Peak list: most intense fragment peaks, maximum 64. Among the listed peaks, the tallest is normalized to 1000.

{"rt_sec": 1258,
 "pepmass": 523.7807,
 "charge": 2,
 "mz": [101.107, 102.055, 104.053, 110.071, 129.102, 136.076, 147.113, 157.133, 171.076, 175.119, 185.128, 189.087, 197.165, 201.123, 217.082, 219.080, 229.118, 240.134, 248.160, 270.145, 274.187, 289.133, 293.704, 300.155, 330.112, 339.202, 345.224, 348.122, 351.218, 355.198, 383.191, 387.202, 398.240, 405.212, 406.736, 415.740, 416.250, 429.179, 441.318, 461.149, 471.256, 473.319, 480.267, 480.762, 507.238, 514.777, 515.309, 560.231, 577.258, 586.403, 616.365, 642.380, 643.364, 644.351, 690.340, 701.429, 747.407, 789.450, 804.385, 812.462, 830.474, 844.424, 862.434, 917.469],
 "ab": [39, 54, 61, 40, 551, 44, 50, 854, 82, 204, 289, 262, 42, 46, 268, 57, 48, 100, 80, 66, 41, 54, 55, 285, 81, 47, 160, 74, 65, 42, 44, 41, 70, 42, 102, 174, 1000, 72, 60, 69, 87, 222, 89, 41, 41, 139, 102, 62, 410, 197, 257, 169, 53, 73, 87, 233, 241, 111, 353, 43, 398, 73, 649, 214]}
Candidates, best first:
* ALDMTVPATK, almost certain
Modifications: none; Chemical formula: C45H79N11O15S; Error: -0.9 ppm; Explained intensity: 49%; Bonds covered: 6 of 9; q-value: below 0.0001; Residues the ladder does not order: A1-L2, T5-V6, P7-A8
Ion assignments: 416.250 is y4; 157.133 is a2; 862.434 is y8; 129.102 is y1-H2O; 185.128 is b2; 300.155 is b3; 616.365 is y6; 747.407 is y7; 514.777 is prec-H2O 2+; 330.112 is int. DMT-H2O; 248.160 is y2; 348.122 is int. DMT; 844.424 is y8-H2O; 398.240 is y4-H2O; 270.145 is int. PAT; 104.053 is imm. M; 147.113 is y1; 229.118 is int. LD; 201.123 is int. TV; 101.107 is imm. K

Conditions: Organism of origin: Akkermansia muciniphila ATCC BAA-835. Conditions of this sample: strain: MucT (ATCC BAA-835); material: cells; medium: basal medium; treatment: vehicle control; time: 12 h. Protease used: trypsin. The mass spectrometer used was Orbitrap Exploris 480, with HCD as the fragmentation method.